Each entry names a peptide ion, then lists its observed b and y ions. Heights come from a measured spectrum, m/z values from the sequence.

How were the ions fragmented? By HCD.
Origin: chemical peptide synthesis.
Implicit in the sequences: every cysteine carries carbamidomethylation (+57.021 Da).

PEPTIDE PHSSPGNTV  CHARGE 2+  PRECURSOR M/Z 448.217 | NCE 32
110.071 36 immonium H
118.086 87 y1
219.134 100 y2
235.119 29 b2
282.132 12 b6²⁺
322.151 59 b3
339.154 19 b7²⁺
389.678 20 b8²⁺
409.183 75 b4
487.251 8 y5
563.257 37 b6
677.300 94 b7
778.348 37 b8

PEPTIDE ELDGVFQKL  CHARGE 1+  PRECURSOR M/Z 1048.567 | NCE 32
243.134 7 b2
260.197 92 y2
358.161 9 b3
388.255 33 y3
415.182 37 b4
514.251 67 b5
535.324 100 y4
634.392 9 y5
661.319 25 b6
691.414 59 y6
789.378 16 b7
806.441 23 y7
917.473 16 b8

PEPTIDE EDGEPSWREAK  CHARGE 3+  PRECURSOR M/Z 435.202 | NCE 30
147.113 5 y1
218.150 10 y2
245.077 1 b2
302.098 3 b3
345.190 2 y5²⁺
388.706 8 y6²⁺
437.233 100 y7²⁺
503.294 2 y4
530.265 7 y9²⁺
587.778 3 y10²⁺
689.373 10 y5
776.405 25 y6
873.458 12 y7

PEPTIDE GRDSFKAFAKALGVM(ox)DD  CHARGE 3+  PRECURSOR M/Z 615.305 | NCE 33
134.045 45 y1
249.072 83 y2
329.157 9 b3
381.698 41 b7²⁺
396.107 48 y3
416.189 12 b4
455.233 19 b8²⁺
490.751 12 b9²⁺
495.176 5 y4
554.799 26 b10²⁺
563.257 50 b5
590.317 26 b11²⁺
646.859 38 b12²⁺
675.370 47 b13²⁺
691.352 43 b6
724.904 100 b14²⁺
762.389 21 b7
798.422 19 b15²⁺
855.935 9 b16²⁺
909.458 9 b8
980.495 10 b9
1082.519 10 y10
1108.590 10 b10

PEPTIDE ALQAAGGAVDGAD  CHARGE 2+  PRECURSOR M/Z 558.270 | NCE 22
134.045 69 y1
185.128 17 b2
205.082 40 y2
262.103 26 y3
313.187 55 b3
377.130 60 y4
384.224 51 b4
455.261 94 b5
476.199 31 y5
512.283 20 b6
547.236 14 y6
569.304 16 b7
604.257 10 y7
640.341 63 b8
661.279 76 y8
732.316 32 y9
739.410 50 b9
803.353 21 y10
854.437 22 b10
911.458 100 b11
931.412 5 y11
982.495 29 b12

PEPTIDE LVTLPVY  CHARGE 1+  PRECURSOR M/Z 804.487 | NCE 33
182.081 2 y1
213.160 31 b2
281.150 12 y2
314.207 63 b3
378.202 100 y3
427.292 4 b4
491.286 9 y4
524.344 3 b5

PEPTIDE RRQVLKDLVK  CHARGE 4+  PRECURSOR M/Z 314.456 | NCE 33
147.113 71 y1
157.108 14 b2²⁺
180.136 1 y3²⁺
221.138 68 b3²⁺
246.181 38 y2
270.672 46 b4²⁺
299.519 22 b7³⁺
313.210 100 b2
327.214 27 b5²⁺
337.214 2 b8³⁺
359.265 8 y3
391.261 34 b6²⁺
441.268 5 b3
448.775 60 b7²⁺
474.292 12 y4
505.317 2 b8²⁺
540.336 10 b4
602.387 2 y5
653.421 7 b5

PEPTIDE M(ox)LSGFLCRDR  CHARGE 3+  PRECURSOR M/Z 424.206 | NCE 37
175.119 100 y1
223.627 5 y3²⁺
261.127 7 b2
290.146 20 y2
303.642 17 y4²⁺
360.185 39 y5²⁺
433.719 24 y6²⁺
446.247 1 y3
462.229 43 y7²⁺
505.745 86 y8²⁺
562.287 20 y9²⁺
606.278 4 y4
719.362 2 y5

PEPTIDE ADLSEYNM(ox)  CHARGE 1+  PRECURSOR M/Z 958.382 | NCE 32
166.053 62 y1
187.071 10 b2
280.096 100 y2
300.155 27 b3
387.187 16 b4
443.159 49 y3
516.230 19 b5
679.293 8 b6

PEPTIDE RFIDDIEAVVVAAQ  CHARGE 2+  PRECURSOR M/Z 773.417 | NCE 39
147.076 96 y1
218.114 52 y2
289.151 9 y3
304.177 2 b2
388.219 3 y4
417.261 4 b3
445.224 32 b7²⁺
480.743 32 b8²⁺
530.277 7 b9²⁺
532.288 30 b4
647.315 53 b5
760.399 24 b6
889.441 56 b7
960.479 100 b8
1014.547 3 y10
1059.547 76 b9
1158.615 38 b10
1257.684 9 b11
1328.721 7 b12
1399.758 2 b13

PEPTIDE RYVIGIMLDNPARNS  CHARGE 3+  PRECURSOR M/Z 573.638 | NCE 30
106.050 5 y1
220.093 3 y2
272.646 21 y5²⁺
295.176 2 b5²⁺
329.667 4 y6²⁺
351.719 4 b6²⁺
376.194 6 y3
417.239 4 b7²⁺
419.240 6 b3
447.231 8 y4
532.324 9 b4
544.284 67 y5
589.346 46 b5
658.327 40 y6
702.430 100 b6
750.411 6 b13²⁺
773.354 49 y7
807.433 3 b14²⁺
833.470 75 b7
886.438 21 y8
946.554 6 b8
1017.478 8 y9
1061.581 14 b9
1175.624 6 b10